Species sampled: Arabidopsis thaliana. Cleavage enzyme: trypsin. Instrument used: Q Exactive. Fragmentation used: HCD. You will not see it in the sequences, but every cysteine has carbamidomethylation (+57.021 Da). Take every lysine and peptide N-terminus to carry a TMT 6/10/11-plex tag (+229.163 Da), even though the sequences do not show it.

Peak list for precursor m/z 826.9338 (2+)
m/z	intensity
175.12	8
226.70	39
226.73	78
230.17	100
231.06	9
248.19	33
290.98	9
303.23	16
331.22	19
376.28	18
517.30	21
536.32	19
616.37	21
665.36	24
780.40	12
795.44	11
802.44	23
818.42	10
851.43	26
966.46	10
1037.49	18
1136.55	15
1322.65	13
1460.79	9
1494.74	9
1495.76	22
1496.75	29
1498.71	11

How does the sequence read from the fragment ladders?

The precursor appears at m/z 826.9338 with charge 2+; its neutral mass is 1651.853 Da.

y fragments, read from the C-terminus, starting with one water and one proton (19.018):
y1 376.28: +357.26 = K(+229.16)
y2 536.32: +160.04 = C(+57.02)
y3 665.36: +129.04 = E
y4 780.40: +115.04 = D
y5 851.43: +71.03 = A
y6 966.46: +115.03 = D
y7 1037.49: +71.03 = A
y8 1136.55: +99.06 = V
y9 1322.65: +186.10 = W
Subtract the last y ion from the whole peptide (MH+): 330.21 = T with the terminal +229.16

b ions: N-terminus first, starting mass one proton (1.007):
b1 331.22: +330.21 = T with the terminal +229.16
b2 517.30: +186.08 = W
b3 616.37: +99.07 = V
b 802.44: +186.07 = a gap consistent with W, or A + D, or E + G

The matched peptide reads TWVADADECK and has a calculated mass of 1651.828 Da.

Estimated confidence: very strong
Peak labels:
y1	376.28
y2	536.32
y3	665.36
y4	780.40
y5	851.43
y6	966.46
y7	1037.49
y8	1136.55
y9	1322.65
b1	331.22
b2	517.30
b3	616.37
b5	802.44
a1	303.23
p-NH3++	818.42
intact tag	230.17